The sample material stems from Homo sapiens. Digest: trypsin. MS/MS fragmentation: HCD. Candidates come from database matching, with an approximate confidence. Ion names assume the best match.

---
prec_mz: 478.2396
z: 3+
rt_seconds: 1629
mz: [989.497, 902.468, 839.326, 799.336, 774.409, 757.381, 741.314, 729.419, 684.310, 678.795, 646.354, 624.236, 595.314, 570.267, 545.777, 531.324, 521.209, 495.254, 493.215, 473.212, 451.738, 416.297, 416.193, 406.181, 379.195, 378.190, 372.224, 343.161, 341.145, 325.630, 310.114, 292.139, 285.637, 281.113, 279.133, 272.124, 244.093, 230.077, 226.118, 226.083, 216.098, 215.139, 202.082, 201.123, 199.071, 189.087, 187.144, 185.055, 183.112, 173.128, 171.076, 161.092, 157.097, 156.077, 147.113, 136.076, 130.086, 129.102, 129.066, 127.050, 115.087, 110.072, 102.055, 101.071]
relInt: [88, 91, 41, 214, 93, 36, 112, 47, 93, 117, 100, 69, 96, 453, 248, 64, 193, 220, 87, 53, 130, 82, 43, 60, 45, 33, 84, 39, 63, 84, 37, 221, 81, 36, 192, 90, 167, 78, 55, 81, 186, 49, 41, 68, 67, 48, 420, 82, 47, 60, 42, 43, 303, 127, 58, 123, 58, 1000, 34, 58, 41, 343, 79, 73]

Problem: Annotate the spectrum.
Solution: 101.071 immonium Q | 102.055 immonium E | 129.102 y1-H2O | 130.086 y1-NH3 | 147.113 y1 | 216.098 a2 | 226.083 b2-H2O | 244.093 b2 | 343.161 b3 | 379.195 y6-NH3++ | 416.297 y3 | 451.738 y8++ | 495.254 y9++ | 531.324 y4 | 545.777 y10++ | 595.314 y11++ | 646.354 y5 | 757.381 y6-NH3 | 774.409 y6 | 902.468 y8 | 989.497 y9

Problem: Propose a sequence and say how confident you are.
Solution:
1) NEVTSGAQDDLRK	0.99

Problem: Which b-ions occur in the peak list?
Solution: b2 and b3.

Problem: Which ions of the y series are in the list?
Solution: y1, y3, y4, y5, y6, y8, y9, y10 and y11.

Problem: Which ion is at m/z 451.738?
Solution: The ion observed at m/z 451.738 is y8++. It represents the last 8 residues (GAQDDLRK), charge 2+.

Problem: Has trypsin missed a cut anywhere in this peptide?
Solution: The count is 1, after R12.